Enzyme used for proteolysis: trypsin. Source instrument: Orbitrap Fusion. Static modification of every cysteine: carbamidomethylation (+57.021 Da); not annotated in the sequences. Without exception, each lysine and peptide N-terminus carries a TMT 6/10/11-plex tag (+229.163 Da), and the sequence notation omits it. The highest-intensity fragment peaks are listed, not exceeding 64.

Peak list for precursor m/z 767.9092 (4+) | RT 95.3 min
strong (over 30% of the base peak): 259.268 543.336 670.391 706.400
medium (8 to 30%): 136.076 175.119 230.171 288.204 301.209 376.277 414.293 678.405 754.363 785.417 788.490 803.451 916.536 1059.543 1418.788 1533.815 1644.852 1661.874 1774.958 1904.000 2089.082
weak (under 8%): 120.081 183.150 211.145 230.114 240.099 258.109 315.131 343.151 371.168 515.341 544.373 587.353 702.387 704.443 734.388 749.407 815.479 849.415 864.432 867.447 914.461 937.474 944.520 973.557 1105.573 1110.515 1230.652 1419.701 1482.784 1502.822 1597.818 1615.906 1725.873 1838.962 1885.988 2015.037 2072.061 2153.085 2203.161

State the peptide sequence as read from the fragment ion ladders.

The neutral mass of the precursor (m/z 767.9092, 4+) is 3067.608 Da.

y series, C-terminal residue first, counted from water plus a proton (19.018):
y1 175.119: +156.101 = R
y2 288.204: +113.085 = L/I
y(n) 587.353: +299.149 = a gap that could be L/I + W
y(n) 734.388: +147.035 = M(+15.99)
y(n) 849.415: +115.027 = tentatively D
y(n) 1482.784: +633.369 = a gap that this step does not resolve
y(n) 1597.818: +115.034 = D
y(n) 1725.873: +128.055 = Q
y(n) 1838.962: +113.089 = L/I
y(n) 2153.085: +314.123 = a gap that could be Q + W
Interval from the last y ion to the full peptide (MH+): 915.53 = a gap that this step does not resolve

b series, N-terminal end first, starting from the mass of a proton (1.007):
b1 301.209: +300.202 = A with the terminal +229.16
b2 414.293: +113.084 = L/I
b3 543.336: +129.043 = E
b4 706.400: +163.064 = Y
b5 803.451: +97.051 = P
b6 916.536: +113.085 = L/I
b7 973.557: +57.021 = G
b9 1230.652: +257.095 = a gap that could be C(+57.02) + P, or E + Q

Result: ALEYPLG<257.095>LQD<633.369><115.027>M[Oxidation]<299.149>LR, incomplete where a mass is shown. L stands for leucine or isoleucine, which have the same mass.

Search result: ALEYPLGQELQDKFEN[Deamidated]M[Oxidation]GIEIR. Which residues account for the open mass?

Gap 257.095 -> QE (257.101)
Gap 633.369 -> K[TMT6plex]FE (633.369)
Gap 115.027 -> N[Deamidated] (115.027)
Gap 299.149 -> GIE (299.148)
The whole peptide comes to 3067.594 Da, against 3067.608 measured.

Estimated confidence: 99%
Identified fragments: immonium F at 120.081; immonium Y at 136.076; y1 at 175.119; int. PL-CO at 183.150; int. PL at 211.145; int. QE-CO at 230.114; cleaved tag at 230.171; int. QE-H2O at 240.099; int. QE at 258.109; y2 at 288.204; b1 at 301.209; int. GQE at 315.131; b2 at 414.293; a3 at 515.341; b3 at 543.336; y5 at 587.353; y6-CH4SO at 670.391; a4 at 678.405; b4 at 706.400; y6 at 734.388; int. DKFE at 749.407; y7-CH4SO at 785.417; b5 at 803.451; y7 at 849.415; y8-CH4SO at 914.461; b6 at 916.536; b7 at 973.557; b9 at 1230.652; y10-CH4SO at 1418.788; y10 at 1482.784; y11-CH4SO at 1533.815; y11 at 1597.818; y12-CH4SO at 1661.874; y12 at 1725.873; y13-CH4SO at 1774.958; y13 at 1838.962; y14-CH4SO at 1904.000; y16-CH4SO at 2089.082; y16 at 2153.085; b15-NH3 at 2203.161